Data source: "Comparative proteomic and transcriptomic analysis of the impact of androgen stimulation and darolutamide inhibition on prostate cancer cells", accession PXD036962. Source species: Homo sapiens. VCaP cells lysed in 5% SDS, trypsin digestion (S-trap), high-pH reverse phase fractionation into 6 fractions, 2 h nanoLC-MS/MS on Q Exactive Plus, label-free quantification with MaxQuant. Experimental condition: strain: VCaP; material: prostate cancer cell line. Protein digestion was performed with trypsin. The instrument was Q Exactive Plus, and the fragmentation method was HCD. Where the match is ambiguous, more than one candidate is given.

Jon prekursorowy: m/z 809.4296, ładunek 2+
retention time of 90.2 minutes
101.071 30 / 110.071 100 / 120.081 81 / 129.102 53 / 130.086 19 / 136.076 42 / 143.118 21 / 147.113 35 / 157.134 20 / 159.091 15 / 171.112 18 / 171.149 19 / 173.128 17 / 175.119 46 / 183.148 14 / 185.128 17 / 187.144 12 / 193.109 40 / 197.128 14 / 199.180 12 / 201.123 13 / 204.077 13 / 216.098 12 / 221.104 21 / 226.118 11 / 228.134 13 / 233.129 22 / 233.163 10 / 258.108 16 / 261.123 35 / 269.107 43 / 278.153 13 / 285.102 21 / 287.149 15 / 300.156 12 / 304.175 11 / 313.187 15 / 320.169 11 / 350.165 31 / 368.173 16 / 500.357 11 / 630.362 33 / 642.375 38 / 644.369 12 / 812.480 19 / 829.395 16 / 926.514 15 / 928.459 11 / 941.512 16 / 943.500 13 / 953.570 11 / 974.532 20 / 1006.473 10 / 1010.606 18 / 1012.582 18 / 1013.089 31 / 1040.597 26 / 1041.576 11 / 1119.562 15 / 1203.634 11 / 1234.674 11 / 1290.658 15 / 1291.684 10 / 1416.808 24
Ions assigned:
- y1 +K, 147.113
- y2 +M, 278.153
- y10, 974.532
- y12 +FL, 1234.674
- b2 +HM[Oxidation], 285.102
- b8, 829.395
- b9 +V, 928.459
- b10 +L, 1041.576
- y1-H2O, 129.102
- y1-NH3, 130.086
- y2-NH3, 261.123
- b2-CH4SO, 221.104
- b3-CH4SO, 320.169
- internal LGG, 228.134
- internal LAD, 300.156
- imm. H, 110.071
- imm. F, 120.081
Suggested sequence: HM[Oxidation]VFLGGAVLADIMK, 98%
Calculated monoisotopic mass: 1616.8419 Da; Error: +1.7 ppm; Share of listed intensity explained: 35%; Cleavages seen: 8 of 14; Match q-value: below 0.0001; From protein: Actin-related protein 2 (ACTR2, P61160); Position in protein: 352-366; Taxon: Homo sapiens